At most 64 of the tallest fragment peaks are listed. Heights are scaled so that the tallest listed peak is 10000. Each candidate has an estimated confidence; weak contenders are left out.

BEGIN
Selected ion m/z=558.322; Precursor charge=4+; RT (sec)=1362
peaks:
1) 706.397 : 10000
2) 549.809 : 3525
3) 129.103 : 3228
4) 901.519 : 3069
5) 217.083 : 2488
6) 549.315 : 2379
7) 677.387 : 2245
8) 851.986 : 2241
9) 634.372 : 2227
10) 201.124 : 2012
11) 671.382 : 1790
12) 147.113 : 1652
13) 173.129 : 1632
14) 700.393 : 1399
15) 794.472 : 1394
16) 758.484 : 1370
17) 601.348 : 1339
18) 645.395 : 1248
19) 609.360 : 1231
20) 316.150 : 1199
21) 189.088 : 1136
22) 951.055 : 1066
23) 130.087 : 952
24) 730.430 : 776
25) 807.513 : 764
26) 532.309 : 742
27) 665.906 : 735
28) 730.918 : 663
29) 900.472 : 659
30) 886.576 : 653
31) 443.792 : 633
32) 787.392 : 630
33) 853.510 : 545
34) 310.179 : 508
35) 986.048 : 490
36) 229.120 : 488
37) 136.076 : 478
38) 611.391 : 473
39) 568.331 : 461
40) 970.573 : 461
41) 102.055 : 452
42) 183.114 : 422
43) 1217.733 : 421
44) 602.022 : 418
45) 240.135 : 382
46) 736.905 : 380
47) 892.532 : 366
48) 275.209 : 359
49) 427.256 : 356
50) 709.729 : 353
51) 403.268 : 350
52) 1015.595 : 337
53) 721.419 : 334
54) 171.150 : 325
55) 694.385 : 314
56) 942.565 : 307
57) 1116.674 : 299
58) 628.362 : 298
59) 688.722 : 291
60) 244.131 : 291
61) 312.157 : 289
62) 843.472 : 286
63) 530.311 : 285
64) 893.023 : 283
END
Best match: ISEVVDKEITTEKLLEQKK (very strong)
Molecular formula: C98H172N24O34
Theoretical neutral mass: 2229.2468 Da
Intensity explained: 73%
Bonds covered: 17 of 18
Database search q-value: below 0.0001
Protein match: Hydroxymethylglutaryl-CoA synthase (MMP1211, Q6LXY3)
Protein positions: 315-333
Protein's organism: Methanococcus maripaludis
Precursor neutral mass: 2229.259 Da
Peaks accounted for: 147.113 is y1, 275.209 is y2, 403.268 is y3, 532.309 is y4, 645.395 is y5, 758.484 is y6, 886.576 is y7, 443.792 is y7++, 1116.674 is y9, 609.360 is y10++, 665.906 is y11++, 730.430 is y12++, 794.472 is y13++, 851.986 is y14++, 568.331 is y14+++, 901.519 is y15++, 601.348 is y15+++, 951.055 is y16++, 634.372 is y16+++, 677.387 is y17+++, 706.397 is y18+++, 201.124 is b2, 900.472 is b8, 736.905 is b13++, 129.103 is y1-H2O, 130.087 is y1-NH3, 628.362 is y5-NH3, 721.419 is y12-H2O++, 843.472 is y14-NH3++, 183.114 is b2-H2O, 312.157 is b3-H2O, 173.129 is a2, 189.088 is internal SE-CO, 217.083 is internal SE, 229.120 is internal EV, 244.131 is internal DK, 316.150 is internal SEV, 102.055 is imm(E)

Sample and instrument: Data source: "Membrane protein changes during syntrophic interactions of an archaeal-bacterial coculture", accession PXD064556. Organisms in this study: Nitratidesulfovibrio vulgaris str. Hildenborough and Methanococcus maripaludis S2. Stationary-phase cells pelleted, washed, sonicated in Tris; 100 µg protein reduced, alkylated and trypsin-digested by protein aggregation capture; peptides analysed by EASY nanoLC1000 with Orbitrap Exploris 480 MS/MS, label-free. Recorded for this sample: treatment: monoculture; material: whole cells; medium: CCMA medium, anaerobic, 37 °C; time: stationary phase. Protein digestion was performed with trypsin. Instrument used: Orbitrap Exploris 480. Fragmentation used: HCD.